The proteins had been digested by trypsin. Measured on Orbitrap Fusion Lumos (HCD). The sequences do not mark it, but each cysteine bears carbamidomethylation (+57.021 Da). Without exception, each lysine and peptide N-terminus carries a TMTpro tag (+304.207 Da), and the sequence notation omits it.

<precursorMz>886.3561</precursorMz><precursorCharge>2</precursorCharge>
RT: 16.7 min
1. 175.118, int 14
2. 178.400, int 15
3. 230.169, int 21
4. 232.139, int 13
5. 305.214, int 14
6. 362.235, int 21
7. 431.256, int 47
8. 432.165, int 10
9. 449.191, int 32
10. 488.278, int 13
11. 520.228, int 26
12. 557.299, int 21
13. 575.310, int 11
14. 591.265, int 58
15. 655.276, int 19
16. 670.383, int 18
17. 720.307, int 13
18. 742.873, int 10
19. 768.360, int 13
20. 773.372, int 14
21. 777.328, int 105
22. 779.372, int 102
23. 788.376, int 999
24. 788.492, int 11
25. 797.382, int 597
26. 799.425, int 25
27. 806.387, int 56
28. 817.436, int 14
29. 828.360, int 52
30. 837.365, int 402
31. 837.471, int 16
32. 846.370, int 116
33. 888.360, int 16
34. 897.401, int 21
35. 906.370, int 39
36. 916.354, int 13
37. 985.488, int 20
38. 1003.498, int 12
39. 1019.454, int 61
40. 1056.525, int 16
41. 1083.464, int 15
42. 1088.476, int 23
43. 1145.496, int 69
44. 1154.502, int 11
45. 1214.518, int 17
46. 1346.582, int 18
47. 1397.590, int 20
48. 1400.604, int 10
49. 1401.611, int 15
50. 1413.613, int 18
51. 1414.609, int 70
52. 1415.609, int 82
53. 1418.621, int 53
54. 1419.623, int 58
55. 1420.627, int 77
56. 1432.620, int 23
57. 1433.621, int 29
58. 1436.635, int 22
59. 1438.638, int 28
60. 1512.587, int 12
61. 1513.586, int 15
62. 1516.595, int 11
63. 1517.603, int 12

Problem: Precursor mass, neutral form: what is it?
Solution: Evaluating 2 × (m/z − 1.00728) gives 1770.698 Da.

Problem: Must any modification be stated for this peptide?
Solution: Yes, it has phosphorylation on S2 and phosphorylation on S4.

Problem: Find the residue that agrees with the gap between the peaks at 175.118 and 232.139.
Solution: The spacing of 57.021 matches glycine (G), whose residue mass is 57.021.

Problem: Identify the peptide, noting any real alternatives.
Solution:
  GS[Phospho]GS[Phospho]LEGEAAGCGR (confidence 0.99)

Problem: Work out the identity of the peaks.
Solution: y_1 = 175.118 | y_2 = 232.139 | cleaved tag = 305.214 | b_1 = 362.235 | b_2-98 = 431.256 | y_4-17 = 432.165 | y_4 = 449.191 | b_3-98 = 488.278 | y_5 = 520.228 | y_6 = 591.265 | b_4-98 = 655.276 | y_7 = 720.307 | b_5-98 = 768.360 | y_8 = 777.328 | parent-98^2 = 837.365 | y_9-18 = 888.360 | b_6-98 = 897.401 | y_9 = 906.370 | y_10 = 1019.454 | b_8-98 = 1083.464 | y_11-98 = 1088.476 | y_12-98 = 1145.496 | b_9-98 = 1154.502

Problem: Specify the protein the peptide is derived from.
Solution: Rho GTPase-activating protein 30 (ARHGAP30, Q7Z6I6), residues 629 to 642.

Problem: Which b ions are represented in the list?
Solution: b1.